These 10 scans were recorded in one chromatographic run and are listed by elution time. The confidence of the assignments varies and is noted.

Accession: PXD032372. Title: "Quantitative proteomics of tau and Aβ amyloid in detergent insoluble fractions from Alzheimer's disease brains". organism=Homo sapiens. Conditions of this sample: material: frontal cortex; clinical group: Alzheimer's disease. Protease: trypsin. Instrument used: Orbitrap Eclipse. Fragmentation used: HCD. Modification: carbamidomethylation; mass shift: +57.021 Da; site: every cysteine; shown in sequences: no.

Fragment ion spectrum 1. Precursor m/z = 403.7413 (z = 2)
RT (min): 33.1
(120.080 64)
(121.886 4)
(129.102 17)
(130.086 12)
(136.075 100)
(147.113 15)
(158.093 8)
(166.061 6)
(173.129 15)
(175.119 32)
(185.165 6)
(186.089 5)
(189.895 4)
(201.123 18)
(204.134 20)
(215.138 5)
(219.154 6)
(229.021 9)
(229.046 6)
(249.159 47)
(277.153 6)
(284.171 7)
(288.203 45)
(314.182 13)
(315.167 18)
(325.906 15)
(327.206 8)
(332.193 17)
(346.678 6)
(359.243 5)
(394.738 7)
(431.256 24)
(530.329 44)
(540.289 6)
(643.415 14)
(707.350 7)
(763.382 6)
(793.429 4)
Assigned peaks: y1+ (147.113), y2+ (204.134), y5+ (431.256), y6+ (530.329), b2+ (277.153), y1-H2O+ (129.102), y1-NH3+ (130.086), a2+ (249.159), p-H2O++ (394.738), immonium Y (136.075)
Suggested sequence: LYVGGLGK (0.60)

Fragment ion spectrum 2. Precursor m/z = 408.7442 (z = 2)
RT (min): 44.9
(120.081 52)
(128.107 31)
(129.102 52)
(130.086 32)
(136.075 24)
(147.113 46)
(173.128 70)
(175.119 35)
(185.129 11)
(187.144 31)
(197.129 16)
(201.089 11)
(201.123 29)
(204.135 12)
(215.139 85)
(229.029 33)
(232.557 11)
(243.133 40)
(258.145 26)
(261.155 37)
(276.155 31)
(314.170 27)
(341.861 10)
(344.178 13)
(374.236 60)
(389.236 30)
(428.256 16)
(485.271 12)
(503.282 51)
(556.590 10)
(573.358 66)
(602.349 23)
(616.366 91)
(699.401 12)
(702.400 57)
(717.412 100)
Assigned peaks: y1+ (147.113), y2+ (204.135), y3+ (261.155), y4+ (374.236), y5+ (503.282), y6+ (616.366), y7+ (717.412), b2+ (201.123), y1-H2O+ (129.102), y1-NH3+ (130.086), y5-H2O+ (485.271), y7-H2O+ (699.401), a2+ (173.128), TL-CO internal (187.144), TL-H2O internal (197.129), TL internal (215.139), LE internal (243.133), TLE internal (344.178)
Suggested sequence: VTLELGGK (0.99)

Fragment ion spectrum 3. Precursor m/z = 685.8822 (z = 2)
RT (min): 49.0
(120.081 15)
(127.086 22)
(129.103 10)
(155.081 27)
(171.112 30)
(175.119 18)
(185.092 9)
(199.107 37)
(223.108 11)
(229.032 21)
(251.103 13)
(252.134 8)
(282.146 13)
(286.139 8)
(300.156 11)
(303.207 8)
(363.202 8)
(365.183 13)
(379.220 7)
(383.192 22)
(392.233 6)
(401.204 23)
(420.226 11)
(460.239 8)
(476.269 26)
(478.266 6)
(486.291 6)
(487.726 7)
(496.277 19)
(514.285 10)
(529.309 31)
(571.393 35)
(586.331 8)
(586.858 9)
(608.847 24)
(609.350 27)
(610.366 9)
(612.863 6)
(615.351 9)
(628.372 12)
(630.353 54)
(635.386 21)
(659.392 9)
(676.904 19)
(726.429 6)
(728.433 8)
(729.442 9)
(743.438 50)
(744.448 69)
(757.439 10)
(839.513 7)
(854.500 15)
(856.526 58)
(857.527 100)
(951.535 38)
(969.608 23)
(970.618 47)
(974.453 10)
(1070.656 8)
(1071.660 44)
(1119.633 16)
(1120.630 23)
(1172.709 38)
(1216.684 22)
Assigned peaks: y1+ (175.119), y7+ (757.439), y7++ (379.220), y8+ (854.500), y9+ (951.535), y9++ (476.269), y11+ (1119.633), y12+ (1216.684), y12++ (608.847), b2+ (155.081), b3+ (252.134), b5+ (420.226), a2+ (127.086), y12++ isotope (609.350)
Suggested sequence: GPPPAPPPPPPPPR (0.90)
Organism: Homo sapiens

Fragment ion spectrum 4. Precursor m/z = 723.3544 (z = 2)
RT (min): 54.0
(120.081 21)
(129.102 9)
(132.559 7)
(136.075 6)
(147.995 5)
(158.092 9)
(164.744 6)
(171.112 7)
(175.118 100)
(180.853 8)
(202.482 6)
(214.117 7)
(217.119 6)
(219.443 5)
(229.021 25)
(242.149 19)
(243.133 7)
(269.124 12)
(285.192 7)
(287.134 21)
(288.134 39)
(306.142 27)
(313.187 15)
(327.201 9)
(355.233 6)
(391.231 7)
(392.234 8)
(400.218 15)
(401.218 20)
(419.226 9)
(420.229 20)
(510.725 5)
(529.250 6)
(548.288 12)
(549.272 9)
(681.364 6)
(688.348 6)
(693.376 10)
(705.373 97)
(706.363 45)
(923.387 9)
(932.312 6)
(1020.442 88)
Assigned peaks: y1+ (175.118), y8+ (923.387), y9+ (1020.442), y9++ (510.725), b2+ (171.112), b3+ (242.149), b4+ (313.187), y1-NH3+ (158.092), b8-H2O+ (693.376), a4+ (285.192), AAA internal (214.117), AAAL internal (327.201)
Suggested sequence: VAAALPGMESTQDR (0.90)
Organism: Homo sapiens

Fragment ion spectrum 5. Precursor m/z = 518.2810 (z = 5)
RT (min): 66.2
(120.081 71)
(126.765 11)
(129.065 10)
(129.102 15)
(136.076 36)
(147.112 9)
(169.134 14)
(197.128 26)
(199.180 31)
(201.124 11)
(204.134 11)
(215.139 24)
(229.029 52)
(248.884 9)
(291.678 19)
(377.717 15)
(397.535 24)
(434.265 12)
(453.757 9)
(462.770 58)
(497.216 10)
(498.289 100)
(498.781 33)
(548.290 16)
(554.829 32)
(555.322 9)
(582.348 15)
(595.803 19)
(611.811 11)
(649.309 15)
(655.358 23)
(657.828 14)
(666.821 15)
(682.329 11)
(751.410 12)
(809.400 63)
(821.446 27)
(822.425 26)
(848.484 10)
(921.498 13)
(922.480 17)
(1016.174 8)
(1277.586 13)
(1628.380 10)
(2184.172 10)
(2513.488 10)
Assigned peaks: y5+ (582.348), y5++ (291.678), y7++ (377.717), y8++ (434.265), y9++ (462.770), y10++ (498.289), y11++ (554.829), b13-H2O++ (657.828), immonium F (120.081)
Suggested sequence: QHNSGPNSKPVVSFIAGLTAPPGRR (0.90)
Organism: Homo sapiens

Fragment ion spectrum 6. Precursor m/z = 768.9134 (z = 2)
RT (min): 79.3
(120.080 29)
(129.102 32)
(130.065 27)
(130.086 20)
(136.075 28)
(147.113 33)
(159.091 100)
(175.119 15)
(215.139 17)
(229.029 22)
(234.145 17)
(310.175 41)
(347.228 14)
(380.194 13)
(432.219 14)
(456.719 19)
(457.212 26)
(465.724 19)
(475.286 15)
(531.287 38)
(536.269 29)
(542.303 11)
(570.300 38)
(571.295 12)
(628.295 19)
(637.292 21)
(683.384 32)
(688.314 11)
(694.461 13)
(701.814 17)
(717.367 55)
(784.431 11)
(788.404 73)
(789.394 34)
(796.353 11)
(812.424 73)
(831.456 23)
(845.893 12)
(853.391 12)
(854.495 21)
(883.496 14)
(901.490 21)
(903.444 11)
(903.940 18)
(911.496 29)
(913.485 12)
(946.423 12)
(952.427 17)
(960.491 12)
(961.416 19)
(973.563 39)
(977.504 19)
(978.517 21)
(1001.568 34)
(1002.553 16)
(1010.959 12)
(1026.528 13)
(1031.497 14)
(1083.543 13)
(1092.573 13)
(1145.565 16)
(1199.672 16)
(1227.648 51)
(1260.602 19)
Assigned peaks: y1+ (147.113), y2+ (310.175), y4+ (536.269), b6+ (694.461), b7+ (854.495), b8+ (1001.568), b10+ (1227.648), y1-H2O+ (129.102), y1-NH3+ (130.086), a8+ (973.563), immonium F (120.080), immonium Y (136.075)
Suggested sequence: RIPLTICFPEYK (0.90)
Organism: Homo sapiens

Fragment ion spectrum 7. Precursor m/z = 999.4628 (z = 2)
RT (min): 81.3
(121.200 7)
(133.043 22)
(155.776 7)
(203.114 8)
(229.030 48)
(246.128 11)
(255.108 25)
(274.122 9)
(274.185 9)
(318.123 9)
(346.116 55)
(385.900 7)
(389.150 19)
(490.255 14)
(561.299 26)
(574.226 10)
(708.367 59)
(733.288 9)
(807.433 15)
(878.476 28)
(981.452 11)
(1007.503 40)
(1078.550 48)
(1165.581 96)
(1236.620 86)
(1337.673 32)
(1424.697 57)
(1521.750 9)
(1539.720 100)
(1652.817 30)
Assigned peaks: y2+ (274.185), y4+ (490.255), y5+ (561.299), y6+ (708.367), y7+ (807.433), y8+ (878.476), y9+ (1007.503), y10+ (1078.550), y11+ (1165.581), y12+ (1236.620), y13+ (1337.673), y14+ (1424.697), y15+ (1539.720), y16+ (1652.817), b3+ (346.116), b5+ (574.226), a3+ (318.123), CI-CO internal (246.128), CI internal (274.122), CID internal (389.150), immonium C(cam) (133.043)
Suggested sequence: ANCIDSTASAEAVFASEVR (0.99)
Organism: Homo sapiens

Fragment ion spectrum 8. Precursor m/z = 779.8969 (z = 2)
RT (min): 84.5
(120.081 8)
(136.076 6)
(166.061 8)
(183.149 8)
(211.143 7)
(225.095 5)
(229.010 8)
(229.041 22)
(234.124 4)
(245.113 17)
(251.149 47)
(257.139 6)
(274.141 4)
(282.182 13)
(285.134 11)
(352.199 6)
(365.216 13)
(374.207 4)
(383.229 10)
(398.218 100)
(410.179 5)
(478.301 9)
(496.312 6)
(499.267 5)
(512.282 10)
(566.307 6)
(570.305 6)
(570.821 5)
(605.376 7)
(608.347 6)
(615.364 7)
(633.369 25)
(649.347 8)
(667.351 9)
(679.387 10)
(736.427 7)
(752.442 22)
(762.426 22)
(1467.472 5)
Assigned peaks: y2+ (245.113), b2+ (225.095), b6+ (736.427), immonium Y (136.076)
Suggested sequence: SHIIVWQVSYTPE (0.50)

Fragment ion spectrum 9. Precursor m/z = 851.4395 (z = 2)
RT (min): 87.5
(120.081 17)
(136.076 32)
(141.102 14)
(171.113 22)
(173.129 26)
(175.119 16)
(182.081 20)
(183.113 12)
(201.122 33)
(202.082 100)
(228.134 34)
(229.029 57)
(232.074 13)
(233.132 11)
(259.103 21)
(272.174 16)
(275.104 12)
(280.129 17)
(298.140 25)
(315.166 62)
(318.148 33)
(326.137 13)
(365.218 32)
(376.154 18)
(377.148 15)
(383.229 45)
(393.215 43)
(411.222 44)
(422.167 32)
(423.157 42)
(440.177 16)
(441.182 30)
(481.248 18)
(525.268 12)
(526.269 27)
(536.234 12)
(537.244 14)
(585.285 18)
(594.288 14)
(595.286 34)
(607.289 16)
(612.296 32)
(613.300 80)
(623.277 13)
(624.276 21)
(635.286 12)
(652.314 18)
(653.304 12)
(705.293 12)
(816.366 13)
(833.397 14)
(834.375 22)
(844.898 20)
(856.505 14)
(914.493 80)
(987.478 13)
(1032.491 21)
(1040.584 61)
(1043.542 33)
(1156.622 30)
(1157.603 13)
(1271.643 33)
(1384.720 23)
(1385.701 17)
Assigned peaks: y1+ (175.119), y8+ (914.493), y9+ (1043.542), y10+ (1156.622), y11+ (1271.643), y12+ (1384.720), b2+ (171.113), b3+ (318.148)
Suggested sequence: AVM(+15.99)IDLEPTVVDEVR (0.99)
Organism: Homo sapiens

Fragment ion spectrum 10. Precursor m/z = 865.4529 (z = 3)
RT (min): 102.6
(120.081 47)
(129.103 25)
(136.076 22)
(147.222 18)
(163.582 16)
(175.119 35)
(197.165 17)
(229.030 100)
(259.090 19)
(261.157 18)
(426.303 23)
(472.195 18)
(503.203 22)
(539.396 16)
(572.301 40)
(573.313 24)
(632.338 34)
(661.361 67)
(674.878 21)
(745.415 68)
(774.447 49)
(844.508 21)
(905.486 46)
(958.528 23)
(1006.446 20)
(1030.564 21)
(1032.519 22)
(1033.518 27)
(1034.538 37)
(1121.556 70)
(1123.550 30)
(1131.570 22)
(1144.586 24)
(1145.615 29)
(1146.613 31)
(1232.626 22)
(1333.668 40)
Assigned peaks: y1+ (175.119), y6+ (661.361), y7+ (774.447), y8+ (905.486), y9+ (1034.538), y10+ (1121.556), b4+ (426.303), b5+ (539.396), b10+ (1145.615), b10++ (573.313), immonium Y (136.076), b10+ isotope (1146.613)
Suggested sequence: KLAILAEQYDQSISEMLSSQALR (0.90)
Organism: Homo sapiens